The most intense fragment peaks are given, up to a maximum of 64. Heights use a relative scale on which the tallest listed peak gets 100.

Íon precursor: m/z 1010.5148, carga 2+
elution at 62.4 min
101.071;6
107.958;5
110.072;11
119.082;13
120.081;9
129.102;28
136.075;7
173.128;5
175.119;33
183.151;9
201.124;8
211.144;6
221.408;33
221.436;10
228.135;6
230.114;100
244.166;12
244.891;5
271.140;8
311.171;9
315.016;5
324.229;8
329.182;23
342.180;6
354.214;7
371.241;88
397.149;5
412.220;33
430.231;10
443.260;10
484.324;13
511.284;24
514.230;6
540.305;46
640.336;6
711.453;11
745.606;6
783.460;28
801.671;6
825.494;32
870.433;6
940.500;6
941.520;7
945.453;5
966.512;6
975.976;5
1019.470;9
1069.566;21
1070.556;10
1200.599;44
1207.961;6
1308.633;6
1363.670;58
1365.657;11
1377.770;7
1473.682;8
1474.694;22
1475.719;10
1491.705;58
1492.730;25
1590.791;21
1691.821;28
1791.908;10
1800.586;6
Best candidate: TQVTVQYMQ[+0.9840]DNGAVIPVR - leaning, 80%; else TQVTVQYMQDN[+0.9840]GAVIPVR - doubtful, 15%
Same sequence; the site is what is uncertain.
Source protein: S-adenosylmethionine synthase isoform type-1 (MAT1A, Q00266); Taxon: Homo sapiens
Annotated peaks (best match):
101.071;6 "imm. Q"
107.958;5 "unassigned"
110.072;11 "unassigned"
119.082;13 "unassigned"
120.081;9 "unassigned"
129.102;28 "unassigned"
136.075;7 "imm. Y"
173.128;5 "int(VT-CO)"
175.119;33 "y1"
183.151;9 "int(IP-CO)"
201.124;8 "int(VT)"
211.144;6 "int(IP)"
221.408;33 "unassigned"
221.436;10 "unassigned"
228.135;6 "int(QV)"
230.114;100 "b2"
244.166;12 "unassigned"
244.891;5 "unassigned"
271.140;8 "unassigned"
311.171;9 "b3-H2O"
315.016;5 "unassigned"
324.229;8 "unassigned"
329.182;23 "b3"
342.180;6 "int(NGAV)"
354.214;7 "y3-NH3"
371.241;88 "y3"
397.149;5 "unassigned"
412.220;33 "b4-H2O"
430.231;10 "b4"
443.260;10 "unassigned"
484.324;13 "y4"
511.284;24 "b5-H2O"
514.230;6 "unassigned"
540.305;46 "unassigned"
640.336;6 "b6-NH3"
711.453;11 "y7"
745.606;6 "unassigned"
783.460;28 "unassigned"
801.671;6 "unassigned"
825.494;32 "y8"
870.433;6 "unassigned"
940.500;6 "unassigned"
941.520;7 "unassigned"
945.453;5 "unassigned"
966.512;6 "unassigned"
975.976;5 "unassigned"
1019.470;9 "unassigned"
1069.566;21 "y10"
1070.556;10 "unassigned"
1200.599;44 "y11"
1207.961;6 "unassigned"
1308.633;6 "unassigned"
1363.670;58 "y12"
1365.657;11 "unassigned"
1377.770;7 "unassigned"
1473.682;8 "unassigned"
1474.694;22 "y13-NH3"
1475.719;10 "unassigned"
1491.705;58 "unassigned"
1492.730;25 "unassigned"
1590.791;21 "y14"
1691.821;28 "unassigned"
1791.908;10 "unassigned"
1800.586;6 "unassigned"

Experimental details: Sample from Homo sapiens. The sample: material: liver tissue; method: LC-MS/MS, Q Exactive HF. The enzyme used for digestion was trypsin. Fragmentation mode: HCD.